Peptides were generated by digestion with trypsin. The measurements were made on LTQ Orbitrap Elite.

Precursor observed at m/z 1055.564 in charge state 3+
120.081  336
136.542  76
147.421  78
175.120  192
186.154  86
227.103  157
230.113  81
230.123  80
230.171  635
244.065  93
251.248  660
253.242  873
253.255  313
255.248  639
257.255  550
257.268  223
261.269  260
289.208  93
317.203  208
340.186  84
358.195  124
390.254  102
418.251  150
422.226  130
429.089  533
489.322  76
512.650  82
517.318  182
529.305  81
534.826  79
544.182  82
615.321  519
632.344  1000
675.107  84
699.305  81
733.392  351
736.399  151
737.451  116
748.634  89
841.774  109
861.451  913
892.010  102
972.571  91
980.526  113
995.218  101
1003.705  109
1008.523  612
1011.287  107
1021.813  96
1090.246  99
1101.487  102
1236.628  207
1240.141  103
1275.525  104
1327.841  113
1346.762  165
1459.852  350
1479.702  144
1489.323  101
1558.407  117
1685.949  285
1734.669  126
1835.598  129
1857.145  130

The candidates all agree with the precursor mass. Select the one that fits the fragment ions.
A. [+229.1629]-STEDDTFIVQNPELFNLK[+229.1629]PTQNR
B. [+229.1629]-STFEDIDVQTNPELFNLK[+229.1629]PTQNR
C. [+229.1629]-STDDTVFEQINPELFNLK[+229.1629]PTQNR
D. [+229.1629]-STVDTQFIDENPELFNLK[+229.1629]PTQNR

D, that is, [+229.1629]-STVDTQFIDENPELFNLK[+229.1629]PTQNR.

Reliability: very high
Assignments: {"632.344": "b4", "861.451": "b6", "230.171": "intact tag", "1008.523": "b7", "615.321": "y5", "733.392": "b5", "1459.852": "y10", "120.081": "imm(F)", "1685.949": "y12", "317.203": "b1", "1236.628": "b9", "175.120": "y1", "517.318": "b3", "1346.762": "y9", "227.103": "internal PE", "418.251": "b2", "1479.702": "b11", "980.526": "a7", "390.254": "a2", "289.208": "a1", "972.571": "y6", "340.186": "internal PEL", "230.113": "internal TQ", "534.826": "y7-NH3++", "489.322": "a3"}